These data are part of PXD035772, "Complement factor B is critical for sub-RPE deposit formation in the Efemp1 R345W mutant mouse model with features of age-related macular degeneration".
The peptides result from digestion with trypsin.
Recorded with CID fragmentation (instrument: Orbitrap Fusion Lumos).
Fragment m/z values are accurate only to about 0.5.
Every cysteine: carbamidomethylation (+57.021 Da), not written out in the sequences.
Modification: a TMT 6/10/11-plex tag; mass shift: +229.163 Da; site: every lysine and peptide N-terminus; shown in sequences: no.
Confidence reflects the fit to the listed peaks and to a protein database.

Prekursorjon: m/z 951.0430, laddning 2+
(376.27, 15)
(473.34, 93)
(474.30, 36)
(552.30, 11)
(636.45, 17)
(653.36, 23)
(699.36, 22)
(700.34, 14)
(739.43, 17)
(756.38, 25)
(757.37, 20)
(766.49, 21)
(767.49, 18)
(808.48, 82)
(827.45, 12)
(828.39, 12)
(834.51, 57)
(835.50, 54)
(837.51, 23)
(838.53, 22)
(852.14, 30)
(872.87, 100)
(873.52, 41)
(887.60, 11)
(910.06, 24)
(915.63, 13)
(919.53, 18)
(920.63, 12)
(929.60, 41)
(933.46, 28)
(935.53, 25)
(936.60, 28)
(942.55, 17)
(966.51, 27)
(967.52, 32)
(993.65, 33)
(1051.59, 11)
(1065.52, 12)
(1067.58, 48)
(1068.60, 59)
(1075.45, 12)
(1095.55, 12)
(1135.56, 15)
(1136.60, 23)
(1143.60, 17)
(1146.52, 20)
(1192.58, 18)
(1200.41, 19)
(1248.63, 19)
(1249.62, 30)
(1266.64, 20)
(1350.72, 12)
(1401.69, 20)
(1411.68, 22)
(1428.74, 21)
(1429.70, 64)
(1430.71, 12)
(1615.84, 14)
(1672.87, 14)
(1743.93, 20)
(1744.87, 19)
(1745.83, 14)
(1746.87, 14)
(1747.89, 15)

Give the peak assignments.
m/z 376.27: y1 +K
m/z 473.34: y2 +P
m/z 636.45: y3 +Y
m/z 834.51: y5 +PT
m/z 935.53: y6 +T
m/z 1135.56: y8 +AE
m/z 1248.63: y9 +L
m/z 552.30: b4
m/z 653.36: b5 +T
m/z 766.49: b6 +L
m/z 837.51: b7 +A
m/z 966.51: b8 +E
m/z 1067.58: b9 +T
m/z 1428.74: b12 +PTY
m/z 1136.60: a10
m/z 474.30: y2 M+1

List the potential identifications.
GPPATLAETPTYPK (confidence 99%)

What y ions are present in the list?
y1, y2, y3, y5, y6, y8 and y9.

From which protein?
Nascent polypeptide-associated complex subunit alpha, muscle-specific form (Naca, P70670), residues 968 to 981.

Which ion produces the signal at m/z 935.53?
The ion at m/z 935.53 is y6, corresponding to the last 6 residues (TPTYPK), charge 1+.